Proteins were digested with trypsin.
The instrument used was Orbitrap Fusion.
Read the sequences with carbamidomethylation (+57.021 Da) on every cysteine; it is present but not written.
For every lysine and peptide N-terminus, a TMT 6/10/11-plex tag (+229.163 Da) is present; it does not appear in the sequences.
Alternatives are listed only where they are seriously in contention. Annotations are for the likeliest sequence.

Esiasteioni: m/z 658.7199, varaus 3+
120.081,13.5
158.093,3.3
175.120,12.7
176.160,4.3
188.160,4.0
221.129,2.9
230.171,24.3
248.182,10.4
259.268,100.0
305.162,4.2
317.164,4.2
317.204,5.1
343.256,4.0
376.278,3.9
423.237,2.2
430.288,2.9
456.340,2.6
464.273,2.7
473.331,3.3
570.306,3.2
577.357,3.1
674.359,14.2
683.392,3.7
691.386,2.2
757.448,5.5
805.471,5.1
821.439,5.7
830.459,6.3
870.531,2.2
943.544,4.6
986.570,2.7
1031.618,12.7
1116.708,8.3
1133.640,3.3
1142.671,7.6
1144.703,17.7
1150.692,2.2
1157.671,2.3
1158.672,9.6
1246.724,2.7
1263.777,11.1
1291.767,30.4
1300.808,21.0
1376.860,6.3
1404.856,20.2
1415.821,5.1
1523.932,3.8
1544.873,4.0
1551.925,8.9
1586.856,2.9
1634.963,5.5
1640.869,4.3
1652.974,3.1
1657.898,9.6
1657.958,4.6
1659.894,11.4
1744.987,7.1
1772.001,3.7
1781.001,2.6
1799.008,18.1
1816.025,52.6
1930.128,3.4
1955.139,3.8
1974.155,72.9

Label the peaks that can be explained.
175.120 y1, 423.237 y3, 570.306 y4, 683.392 y5, 830.459 y6, 943.544 y7, 1300.808 y8, 1415.821 y9, 1544.873 y10, 1657.958 y11, 317.204 b1, 430.288 b2, 674.359 b4, 1031.618 b5, 1144.703 b6, 1291.767 b7, 1404.856 b8, 1551.925 b9, 1652.974 b10, 158.093 y1-NH3, 305.162 y2-NH3, 1634.963 b10-H2O, 1116.708 a6, 1263.777 a7, 1376.860 a8, 1523.932 a9, 1974.155 prec, 120.081 Imm-F, 230.171 cleaved tag

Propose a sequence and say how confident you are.
1. SLEDKLFLFTFR	very strong, 99%

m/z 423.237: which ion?
The ion at m/z 423.237 is y3, corresponding to the last 3 residues (TFR), charge 1+.